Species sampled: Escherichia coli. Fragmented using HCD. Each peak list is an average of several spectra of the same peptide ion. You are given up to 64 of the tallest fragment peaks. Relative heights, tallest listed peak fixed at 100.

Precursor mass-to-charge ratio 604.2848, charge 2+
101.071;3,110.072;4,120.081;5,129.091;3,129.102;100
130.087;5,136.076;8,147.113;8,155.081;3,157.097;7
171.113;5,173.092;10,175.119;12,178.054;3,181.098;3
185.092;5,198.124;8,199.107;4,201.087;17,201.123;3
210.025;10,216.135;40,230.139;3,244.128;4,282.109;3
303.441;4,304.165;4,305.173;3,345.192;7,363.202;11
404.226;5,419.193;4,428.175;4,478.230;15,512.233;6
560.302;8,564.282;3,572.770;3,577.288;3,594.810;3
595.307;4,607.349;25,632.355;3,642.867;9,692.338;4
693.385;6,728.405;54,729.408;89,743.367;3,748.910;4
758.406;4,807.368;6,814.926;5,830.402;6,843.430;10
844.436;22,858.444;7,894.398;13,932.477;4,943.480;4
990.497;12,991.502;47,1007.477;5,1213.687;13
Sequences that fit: {"AELSDQEM(+15.99)LR": "90%"}
PTMs: oxidation on M8
Chemical formula: C48H82N14O20S
Calculated mass: 1206.5551 Da
Backbone bonds with an ion: 6 of 9
Protein: Molybdopterin-synthase adenylyltransferase (moeB, P12282)
Position in protein: 2-11
Organism: Escherichia coli
What each peak is:
b2 201.087
y7 894.398
y1 175.119
a2 173.092
y6 807.368
y7-64 830.402
y8 1007.477
y5 692.338
y8-64 943.480
y4 564.282
y6-64 743.367
imm Q 101.071